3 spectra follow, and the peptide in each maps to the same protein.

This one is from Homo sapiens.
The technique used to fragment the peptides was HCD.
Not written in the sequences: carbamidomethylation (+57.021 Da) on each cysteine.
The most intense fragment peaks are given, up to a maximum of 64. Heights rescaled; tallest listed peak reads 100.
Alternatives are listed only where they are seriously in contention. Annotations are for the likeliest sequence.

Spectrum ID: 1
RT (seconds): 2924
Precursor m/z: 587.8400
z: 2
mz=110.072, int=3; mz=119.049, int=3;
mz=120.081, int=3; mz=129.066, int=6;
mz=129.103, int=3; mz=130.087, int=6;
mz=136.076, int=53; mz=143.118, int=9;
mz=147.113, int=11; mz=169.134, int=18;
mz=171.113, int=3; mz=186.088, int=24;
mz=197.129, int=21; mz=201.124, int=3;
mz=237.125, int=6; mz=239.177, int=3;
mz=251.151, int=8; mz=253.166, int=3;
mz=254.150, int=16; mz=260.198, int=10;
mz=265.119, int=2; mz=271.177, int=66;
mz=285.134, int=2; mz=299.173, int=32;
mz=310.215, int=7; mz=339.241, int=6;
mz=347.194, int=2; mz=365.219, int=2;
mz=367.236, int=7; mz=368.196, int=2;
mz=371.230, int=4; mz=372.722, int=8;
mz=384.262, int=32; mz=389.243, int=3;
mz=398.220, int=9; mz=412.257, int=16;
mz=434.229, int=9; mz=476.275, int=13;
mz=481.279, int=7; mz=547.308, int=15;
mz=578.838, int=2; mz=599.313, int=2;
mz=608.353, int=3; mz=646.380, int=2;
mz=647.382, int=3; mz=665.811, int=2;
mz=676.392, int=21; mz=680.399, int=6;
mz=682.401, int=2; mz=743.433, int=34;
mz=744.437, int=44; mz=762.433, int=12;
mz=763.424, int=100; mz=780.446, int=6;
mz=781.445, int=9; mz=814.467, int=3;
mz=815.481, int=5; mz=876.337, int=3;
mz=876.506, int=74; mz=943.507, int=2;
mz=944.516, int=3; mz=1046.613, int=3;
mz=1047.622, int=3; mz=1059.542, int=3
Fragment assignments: b2 129.066; y1-18 129.103; y1-17 130.087; int(GL-28) 143.118; y1 147.113; int(GL) 171.113; b3 186.088; int(LS) 201.124; y2 260.198; a4 271.177; b4 299.173; y3-18 371.230; a5 384.262; y3 389.243; b5 412.257; y4 476.275; b6-18 481.279; precursor-18^2 578.838; y6 676.392; y7 763.424; y8 876.506; y10 1046.613; y10 iso1 1047.622
Assignment: GAGLLSSISELK - 0.99

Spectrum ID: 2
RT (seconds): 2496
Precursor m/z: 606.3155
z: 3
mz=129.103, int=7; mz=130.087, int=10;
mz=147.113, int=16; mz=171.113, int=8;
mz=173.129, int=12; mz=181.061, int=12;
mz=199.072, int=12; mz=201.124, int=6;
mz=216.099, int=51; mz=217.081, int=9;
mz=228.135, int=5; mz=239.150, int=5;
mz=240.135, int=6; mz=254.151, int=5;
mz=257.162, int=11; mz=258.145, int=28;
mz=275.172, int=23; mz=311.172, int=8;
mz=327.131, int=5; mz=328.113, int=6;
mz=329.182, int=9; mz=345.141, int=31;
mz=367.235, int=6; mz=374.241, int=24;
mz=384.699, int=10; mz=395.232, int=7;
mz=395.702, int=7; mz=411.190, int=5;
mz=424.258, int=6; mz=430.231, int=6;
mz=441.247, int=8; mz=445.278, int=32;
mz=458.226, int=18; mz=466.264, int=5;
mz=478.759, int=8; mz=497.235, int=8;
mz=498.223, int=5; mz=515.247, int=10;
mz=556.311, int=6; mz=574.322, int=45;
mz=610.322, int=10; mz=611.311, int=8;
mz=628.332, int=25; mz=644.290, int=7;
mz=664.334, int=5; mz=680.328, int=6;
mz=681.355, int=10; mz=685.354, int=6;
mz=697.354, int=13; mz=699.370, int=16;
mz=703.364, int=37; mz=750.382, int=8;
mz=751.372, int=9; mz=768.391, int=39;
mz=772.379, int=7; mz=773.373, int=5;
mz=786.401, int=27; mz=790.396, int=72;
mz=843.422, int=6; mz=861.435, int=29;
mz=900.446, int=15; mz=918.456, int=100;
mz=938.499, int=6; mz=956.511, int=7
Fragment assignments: y1-18 129.103; y1-17 130.087; y1 147.113; int(IG) 171.113; int(SL-28) 173.129; b2-17 199.072; int(SL) 201.124; b2 216.099; int(SE) 217.081; int(VQ) 228.135; y2-18 257.162; y2-17 258.145; y2 275.172; b3-18 327.131; b3-17 328.113; int(GLAS) 329.182; b3 345.141; y3 374.241; y7^2 395.702; a4 430.231; y4 445.278; b4 458.226; b5-18 497.235; b5-17 498.223; b5 515.247; y5-18 556.311; y5 574.322; b6-18 610.322; b6-17 611.311; b6 628.332; b7-18 681.355; y6-18 685.354; b7 699.370; y6 703.364; b8-18 768.391; y7-18 772.379; y7-17 773.373; b8 786.401; y7 790.396; y8-18 843.422; y8 861.435; y9-18 900.446; y9 918.456; b10-18 938.499; b10 956.511
Assignment: SQEIGLASLGASEEAVQK - 0.99

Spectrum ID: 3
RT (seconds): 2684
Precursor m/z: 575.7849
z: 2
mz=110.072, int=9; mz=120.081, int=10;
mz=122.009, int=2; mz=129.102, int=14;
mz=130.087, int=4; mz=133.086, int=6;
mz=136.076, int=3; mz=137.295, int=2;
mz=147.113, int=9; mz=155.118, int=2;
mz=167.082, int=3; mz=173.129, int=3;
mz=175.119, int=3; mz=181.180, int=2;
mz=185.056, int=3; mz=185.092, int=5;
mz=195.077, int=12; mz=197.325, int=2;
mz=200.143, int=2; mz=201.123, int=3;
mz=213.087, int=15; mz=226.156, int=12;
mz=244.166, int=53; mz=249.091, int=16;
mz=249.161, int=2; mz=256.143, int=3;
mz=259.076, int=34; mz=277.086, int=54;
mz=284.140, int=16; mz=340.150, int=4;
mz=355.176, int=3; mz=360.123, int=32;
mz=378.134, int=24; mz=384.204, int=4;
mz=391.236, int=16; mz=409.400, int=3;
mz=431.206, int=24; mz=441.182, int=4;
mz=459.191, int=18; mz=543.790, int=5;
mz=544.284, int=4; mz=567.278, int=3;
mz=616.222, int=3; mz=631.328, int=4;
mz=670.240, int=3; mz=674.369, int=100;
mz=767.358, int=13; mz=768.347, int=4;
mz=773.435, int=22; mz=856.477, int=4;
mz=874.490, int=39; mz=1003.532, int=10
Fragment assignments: F immonium 120.081; y1-18 129.102; y1-17 130.087; y1 147.113; int(TV-28) 173.129; int(TV) 201.123; b2-64 213.087; y2-18 226.156; y2 244.166; a2 249.091; int(PW-28) 256.143; b2-18 259.076; b2 277.086; int(PW) 284.140; b3-18 360.123; b3 378.134; y3 391.236; int(PWF) 431.206; b4-18 459.191; precursor-64^2 543.790; precursor-17^2 567.278; y5 674.369; y6 773.435; y7-18 856.477; y7 874.490; y8 1003.532
Assignment: M[Oxidation]ETVPWFPK - 0.99

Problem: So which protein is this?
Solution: Tryptophan 5-hydroxylase 1 (TPH1, P17752).

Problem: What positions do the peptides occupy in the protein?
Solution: METVPWFPK (102-110), SQEIGLASLGASEEAVQK (290-307), GAGLLSSISELK (331-342).

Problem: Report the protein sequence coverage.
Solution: The peptides include 39 of the 444 residues of the protein (9%).